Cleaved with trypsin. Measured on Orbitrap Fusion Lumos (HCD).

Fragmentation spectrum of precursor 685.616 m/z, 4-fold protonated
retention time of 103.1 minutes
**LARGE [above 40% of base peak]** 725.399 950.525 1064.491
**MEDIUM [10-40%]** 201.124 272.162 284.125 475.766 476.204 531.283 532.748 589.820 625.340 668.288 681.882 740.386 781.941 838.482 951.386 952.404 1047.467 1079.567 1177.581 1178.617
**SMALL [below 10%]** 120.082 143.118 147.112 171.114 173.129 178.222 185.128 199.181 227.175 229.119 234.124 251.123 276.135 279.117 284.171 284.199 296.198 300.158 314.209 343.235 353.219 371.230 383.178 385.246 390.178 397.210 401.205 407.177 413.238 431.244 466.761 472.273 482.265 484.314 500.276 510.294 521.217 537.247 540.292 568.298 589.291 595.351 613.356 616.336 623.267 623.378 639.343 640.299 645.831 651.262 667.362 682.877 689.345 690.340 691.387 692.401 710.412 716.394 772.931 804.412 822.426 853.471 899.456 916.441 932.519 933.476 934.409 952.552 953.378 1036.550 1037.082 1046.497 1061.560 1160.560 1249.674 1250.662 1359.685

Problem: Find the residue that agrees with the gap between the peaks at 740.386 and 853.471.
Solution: gap=113.085; residue=leucine or isoleucine (L/I); residue mass=113.084

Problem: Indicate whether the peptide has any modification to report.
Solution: None.

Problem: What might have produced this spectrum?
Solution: MFQNFPADLLLSLAVEPLTAHFHK (near certain)

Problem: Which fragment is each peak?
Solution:
120.082 imm. F
143.118 int AV-CO
147.112 y1
171.114 int AV
173.129 int LS-CO
185.128 int LA
199.181 int LL-CO
201.124 int LS
227.175 int LL
229.119 int DL
251.123 a2
272.162 int SLA
276.135 int FQ
279.117 b2
284.125 int PAD
284.171 y2
284.199 int LAV
296.198 int LLS-H2O
300.158 int ADL
314.209 int LLS
371.230 int SLAV
385.246 int LSLA
390.178 int FQN
397.210 int PADL
407.177 b3
413.238 int ADLL
431.244 y3
466.761 y8-H2O 2+
475.766 y8 2+
510.294 int PADLL
521.217 b4
531.283 y9-H2O 2+
537.247 int FQNF
540.292 y9 2+
568.298 y4
589.820 y10 2+
616.336 y11-H2O 2+
623.378 int PADLLL
625.340 y11 2+
639.343 y5
651.262 b5-NH3
667.362 int PLTAHF
668.288 b5
681.882 y12 2+
691.387 y19 3+
716.394 y13-H2O 2+
725.399 y13 2+
740.386 y6
772.931 y14-H2O 2+
781.941 y14 2+
838.482 y15 2+
853.471 y7
932.519 y8-H2O
950.525 y8
952.552 y17 2+
1047.467 b9-NH3
1061.560 y9-H2O
1064.491 b9
1079.567 y9
1160.560 b10-NH3
1177.581 b10
1249.674 y11
1359.685 b12-H2O

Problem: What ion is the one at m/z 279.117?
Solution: What appears at m/z 279.117 is b2, namely the first 2 residues (MF), charge 1+.

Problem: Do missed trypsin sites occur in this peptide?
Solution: Zero.

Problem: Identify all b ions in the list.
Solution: b2, b3, b4, b5, b9 and b10.